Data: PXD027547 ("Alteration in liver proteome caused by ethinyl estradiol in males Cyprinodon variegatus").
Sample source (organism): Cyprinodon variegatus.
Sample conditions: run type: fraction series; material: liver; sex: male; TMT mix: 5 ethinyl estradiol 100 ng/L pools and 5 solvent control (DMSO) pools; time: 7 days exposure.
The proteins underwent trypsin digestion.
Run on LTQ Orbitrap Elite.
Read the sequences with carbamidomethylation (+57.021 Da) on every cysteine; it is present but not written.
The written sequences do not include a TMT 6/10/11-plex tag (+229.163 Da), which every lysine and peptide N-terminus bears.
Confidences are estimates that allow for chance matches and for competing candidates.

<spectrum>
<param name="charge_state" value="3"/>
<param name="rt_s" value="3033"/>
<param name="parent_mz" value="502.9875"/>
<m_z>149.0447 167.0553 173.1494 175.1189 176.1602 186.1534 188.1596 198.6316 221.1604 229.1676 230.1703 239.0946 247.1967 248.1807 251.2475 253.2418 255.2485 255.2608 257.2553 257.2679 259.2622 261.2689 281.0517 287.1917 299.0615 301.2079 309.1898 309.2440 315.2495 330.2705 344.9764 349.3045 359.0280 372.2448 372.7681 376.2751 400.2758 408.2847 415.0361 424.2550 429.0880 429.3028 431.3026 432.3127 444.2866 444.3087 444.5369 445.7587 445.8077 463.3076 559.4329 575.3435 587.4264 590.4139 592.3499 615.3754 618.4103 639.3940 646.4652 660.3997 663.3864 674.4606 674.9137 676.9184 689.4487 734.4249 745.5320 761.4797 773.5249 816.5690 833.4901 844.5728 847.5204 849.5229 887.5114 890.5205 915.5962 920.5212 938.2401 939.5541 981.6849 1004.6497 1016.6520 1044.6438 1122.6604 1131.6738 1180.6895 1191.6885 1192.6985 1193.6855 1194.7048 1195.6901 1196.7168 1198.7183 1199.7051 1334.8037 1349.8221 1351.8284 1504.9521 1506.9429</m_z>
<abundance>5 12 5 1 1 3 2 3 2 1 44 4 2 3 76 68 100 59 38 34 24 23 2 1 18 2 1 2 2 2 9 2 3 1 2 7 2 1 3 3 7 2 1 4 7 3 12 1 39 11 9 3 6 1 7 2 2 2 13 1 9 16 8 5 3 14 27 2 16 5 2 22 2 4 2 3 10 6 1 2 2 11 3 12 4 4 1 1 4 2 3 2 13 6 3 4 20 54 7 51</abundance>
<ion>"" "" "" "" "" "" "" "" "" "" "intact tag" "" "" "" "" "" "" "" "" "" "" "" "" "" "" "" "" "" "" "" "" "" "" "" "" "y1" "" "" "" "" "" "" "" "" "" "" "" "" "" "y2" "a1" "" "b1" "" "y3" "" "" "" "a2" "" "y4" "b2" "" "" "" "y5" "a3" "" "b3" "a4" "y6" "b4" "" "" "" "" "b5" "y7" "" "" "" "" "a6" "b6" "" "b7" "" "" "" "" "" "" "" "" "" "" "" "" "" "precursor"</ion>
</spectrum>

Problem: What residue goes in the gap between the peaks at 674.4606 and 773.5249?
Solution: The separation is 99.0643, consistent with valine (V) at residue mass 99.0684.

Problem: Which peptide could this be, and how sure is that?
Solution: KSVAAESK, probability 0.99

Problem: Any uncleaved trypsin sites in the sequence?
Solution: Missed after K1; count 1.

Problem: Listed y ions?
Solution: y1, y2, y3, y4, y5, y6 and y7.

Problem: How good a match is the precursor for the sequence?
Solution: That is an error of +1.4 ppm, since the calculated m/z is 502.9868.

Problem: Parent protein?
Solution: Very long-chain specific acyl-CoA dehydrogenase, mitochondrial (A0A3Q2CGW1), residues 68 to 75.